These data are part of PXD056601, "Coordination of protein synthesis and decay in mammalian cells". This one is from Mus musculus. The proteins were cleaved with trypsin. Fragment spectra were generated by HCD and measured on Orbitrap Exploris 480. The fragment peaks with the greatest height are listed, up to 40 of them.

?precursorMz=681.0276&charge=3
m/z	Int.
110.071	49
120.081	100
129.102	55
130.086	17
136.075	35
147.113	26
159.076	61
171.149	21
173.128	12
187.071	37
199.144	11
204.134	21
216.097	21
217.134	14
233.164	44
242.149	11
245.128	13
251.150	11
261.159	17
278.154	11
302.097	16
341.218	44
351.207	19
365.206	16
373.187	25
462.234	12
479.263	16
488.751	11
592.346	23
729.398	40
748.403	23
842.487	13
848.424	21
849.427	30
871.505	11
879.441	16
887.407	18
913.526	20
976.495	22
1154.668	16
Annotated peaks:
110.071: imm(H)
120.081: imm(F)
129.102: y1-18
130.086: y1-17
147.113: y1
159.076: a2
187.071: b2
204.134: y2
242.149: int(LQ)
251.150: int(LH)
302.097: b3
365.206: y6^2
462.234: y4-17
479.263: y4
592.346: y5
729.398: y6
842.487: y7
887.407: b8
913.526: y8
1154.668: y10
Sequence: DADTQDKILQALHLQFGK
ID confidence: very high, 99%
Other possibilities: none
Modifications: none; Elemental formula: C90H145N25O29; Calculated monoisotopic mass: 2040.0640 Da; Precursor error: -1.5 ppm; Intensity explained: 58%; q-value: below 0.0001; Taxon: Mus musculus; Observed mass: 2040.061 Da